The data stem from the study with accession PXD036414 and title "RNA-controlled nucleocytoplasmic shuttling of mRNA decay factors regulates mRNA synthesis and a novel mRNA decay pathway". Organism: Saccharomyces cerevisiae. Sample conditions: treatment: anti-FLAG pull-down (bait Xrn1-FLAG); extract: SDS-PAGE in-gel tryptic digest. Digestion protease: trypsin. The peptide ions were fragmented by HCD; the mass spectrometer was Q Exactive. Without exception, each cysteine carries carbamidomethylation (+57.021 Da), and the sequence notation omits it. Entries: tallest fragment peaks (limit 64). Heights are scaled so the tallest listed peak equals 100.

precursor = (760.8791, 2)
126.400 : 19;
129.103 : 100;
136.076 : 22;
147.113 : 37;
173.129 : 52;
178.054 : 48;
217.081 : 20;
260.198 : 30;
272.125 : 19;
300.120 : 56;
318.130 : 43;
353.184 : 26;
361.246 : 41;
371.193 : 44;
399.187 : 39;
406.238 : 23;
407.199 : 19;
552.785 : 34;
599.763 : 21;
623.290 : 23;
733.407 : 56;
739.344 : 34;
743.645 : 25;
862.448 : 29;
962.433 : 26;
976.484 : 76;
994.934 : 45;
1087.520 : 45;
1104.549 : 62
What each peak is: 147.113 = y1 +K; 260.198 = y2 +L; 361.246 = y3 +T; 733.407 = y7; 862.448 = y8 +E; 976.484 = y9 +N; 1104.549 = y10 +Q; 552.785 = y10^2; 217.081 = b2 +ES; 318.130 = b3 +T; 129.103 = y1-H2O; 1087.520 = y10-NH3; 300.120 = b3-H2O; 399.187 = b4-H2O
Likeliest peptide: ESTVQNESGEVTLK
Estimated probability: 0.99
Modifications: none
Intensity explained: 60%
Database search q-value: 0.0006
Protein: RNA-binding protein NAB6 (NAB6, Q03735)
Protein's organism: Saccharomyces cerevisiae
Precursor neutral mass: 1519.744 Da